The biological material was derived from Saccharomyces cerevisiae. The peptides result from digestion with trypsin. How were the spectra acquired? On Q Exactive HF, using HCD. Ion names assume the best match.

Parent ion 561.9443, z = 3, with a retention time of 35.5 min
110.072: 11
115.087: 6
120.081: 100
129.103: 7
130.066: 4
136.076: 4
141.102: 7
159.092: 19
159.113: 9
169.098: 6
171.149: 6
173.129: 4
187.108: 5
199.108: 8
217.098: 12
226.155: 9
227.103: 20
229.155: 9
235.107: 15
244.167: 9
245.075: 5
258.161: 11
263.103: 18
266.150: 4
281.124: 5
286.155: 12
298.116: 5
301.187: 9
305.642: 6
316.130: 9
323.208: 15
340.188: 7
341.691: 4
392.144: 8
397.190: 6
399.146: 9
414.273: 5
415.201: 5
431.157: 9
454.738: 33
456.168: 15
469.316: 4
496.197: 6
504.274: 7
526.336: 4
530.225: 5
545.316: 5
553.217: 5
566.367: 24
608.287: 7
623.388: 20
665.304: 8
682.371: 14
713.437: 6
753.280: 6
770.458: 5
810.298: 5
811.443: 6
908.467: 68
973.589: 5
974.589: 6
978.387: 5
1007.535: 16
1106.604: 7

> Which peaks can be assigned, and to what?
[(244.167, "y2"), (301.187, "y3"), (414.273, "y4"), (545.316, "y5"), (682.371, "y6"), (341.691, "y6^2"), (908.467, "y8"), (454.738, "y8^2"), (1007.535, "y9"), (504.274, "y9^2"), (1106.604, "y10"), (263.103, "b2"), (392.144, "b3"), (129.103, "y1-H2O"), (226.155, "y2-H2O"), (235.107, "a2"), (199.108, "PE-CO internal"), (227.103, "PE internal"), (245.075, "DE internal"), (258.161, "WV-CO internal"), (286.155, "WV internal"), (316.130, "EW internal"), (397.190, "EWV-H2O internal"), (415.201, "EWV internal"), (431.157, "DEW internal"), (530.225, "DEWV internal"), (608.287, "PEHML internal"), (665.304, "PEHMLG internal"), (110.072, "imm(H)"), (120.081, "imm(F)"), (159.092, "imm(W)")]

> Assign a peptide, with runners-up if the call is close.
#1 FDEWVVPEHMLGPK	confident, 99%

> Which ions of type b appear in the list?
b2 and b3.

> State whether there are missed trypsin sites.
Count: 0.